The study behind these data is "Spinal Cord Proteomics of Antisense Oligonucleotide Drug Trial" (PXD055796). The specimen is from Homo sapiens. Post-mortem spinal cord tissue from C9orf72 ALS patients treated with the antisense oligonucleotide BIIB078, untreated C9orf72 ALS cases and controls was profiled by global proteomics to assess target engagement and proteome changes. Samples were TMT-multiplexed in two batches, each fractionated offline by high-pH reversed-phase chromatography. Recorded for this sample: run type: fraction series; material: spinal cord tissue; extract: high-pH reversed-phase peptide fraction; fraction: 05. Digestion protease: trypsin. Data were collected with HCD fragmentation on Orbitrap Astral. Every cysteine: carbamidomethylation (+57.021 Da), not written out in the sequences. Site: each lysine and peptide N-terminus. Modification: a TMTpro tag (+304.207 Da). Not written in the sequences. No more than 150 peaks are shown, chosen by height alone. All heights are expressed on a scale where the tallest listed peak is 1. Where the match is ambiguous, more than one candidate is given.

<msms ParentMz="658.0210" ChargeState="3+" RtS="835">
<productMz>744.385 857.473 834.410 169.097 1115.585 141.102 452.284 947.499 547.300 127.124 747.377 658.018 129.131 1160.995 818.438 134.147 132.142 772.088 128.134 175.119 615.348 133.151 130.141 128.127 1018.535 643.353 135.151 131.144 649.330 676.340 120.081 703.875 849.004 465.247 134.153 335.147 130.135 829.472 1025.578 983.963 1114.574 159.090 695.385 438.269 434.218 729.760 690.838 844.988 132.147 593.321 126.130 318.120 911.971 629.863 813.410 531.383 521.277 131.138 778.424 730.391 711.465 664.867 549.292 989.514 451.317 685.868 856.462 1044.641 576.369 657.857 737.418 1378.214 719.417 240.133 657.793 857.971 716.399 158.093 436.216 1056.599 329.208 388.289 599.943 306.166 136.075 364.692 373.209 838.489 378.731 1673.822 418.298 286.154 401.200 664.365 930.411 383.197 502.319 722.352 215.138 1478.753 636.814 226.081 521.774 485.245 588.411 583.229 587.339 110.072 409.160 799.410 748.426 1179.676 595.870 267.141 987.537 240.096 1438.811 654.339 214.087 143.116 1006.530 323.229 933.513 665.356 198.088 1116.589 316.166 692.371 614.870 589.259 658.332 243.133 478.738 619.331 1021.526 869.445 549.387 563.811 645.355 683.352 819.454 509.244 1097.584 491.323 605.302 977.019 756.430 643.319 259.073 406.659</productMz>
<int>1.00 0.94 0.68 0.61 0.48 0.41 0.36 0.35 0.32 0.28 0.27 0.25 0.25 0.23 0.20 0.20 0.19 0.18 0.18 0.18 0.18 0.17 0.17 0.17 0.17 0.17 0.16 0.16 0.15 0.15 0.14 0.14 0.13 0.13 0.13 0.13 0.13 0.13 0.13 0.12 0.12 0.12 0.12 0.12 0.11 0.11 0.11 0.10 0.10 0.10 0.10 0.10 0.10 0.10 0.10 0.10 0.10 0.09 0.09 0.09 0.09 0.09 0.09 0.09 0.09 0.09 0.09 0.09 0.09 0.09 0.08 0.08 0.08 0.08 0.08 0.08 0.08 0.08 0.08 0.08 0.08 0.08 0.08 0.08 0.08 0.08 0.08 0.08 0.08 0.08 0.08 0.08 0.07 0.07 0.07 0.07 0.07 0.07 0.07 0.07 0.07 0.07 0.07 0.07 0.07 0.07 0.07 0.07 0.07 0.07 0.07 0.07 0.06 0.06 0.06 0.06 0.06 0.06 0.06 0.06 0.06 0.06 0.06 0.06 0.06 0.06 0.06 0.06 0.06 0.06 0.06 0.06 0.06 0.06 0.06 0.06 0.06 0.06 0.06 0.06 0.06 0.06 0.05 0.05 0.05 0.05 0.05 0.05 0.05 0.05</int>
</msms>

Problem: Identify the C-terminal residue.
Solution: That is arginine (R).

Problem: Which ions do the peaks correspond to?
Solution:
y(1) +R 175.119
y(2) +C 335.147
y(3) +V 434.218
y(4) +I 547.300
y(5) +E 676.340
y(6) +A 747.377
y(7) +S 834.410
y(8) +L 947.499
y(9) +A 1018.535
y(10) +P 1115.585
b(1) +F 452.284
b(2) +Y 615.348
b(3) +E 744.385
b(4) +L 857.473
b(6) +PA 1025.578
y(1)-NH3 158.093
y(2)-NH3 318.120
y(8)-H2O^2+ 465.247
y(10)-H2O 1097.584
y(10)-H2O^2+ 549.292
a(2) 587.339
a(3) 716.399
a(4) 829.472
prec^3+ 658.018
int(PA-CO) 141.102
int(PA) 169.097
int(EL-CO) 215.138
int(EL) 243.133
int(LSAE) 401.200
immonium F 120.081
immonium Y 136.075
reporter ion 126.130
reporter ion 127.124
reporter ion 128.127
reporter ion 128.134
reporter ion 129.131
reporter ion 130.135
reporter ion 130.141
reporter ion 131.138
reporter ion 131.144
reporter ion 132.142
reporter ion 132.147
reporter ion 133.151
reporter ion 134.147
reporter ion 134.153
reporter ion 135.151
y(10) 13C 1116.589

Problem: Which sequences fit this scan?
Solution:
1. FYELPALSAEIVCR: 99%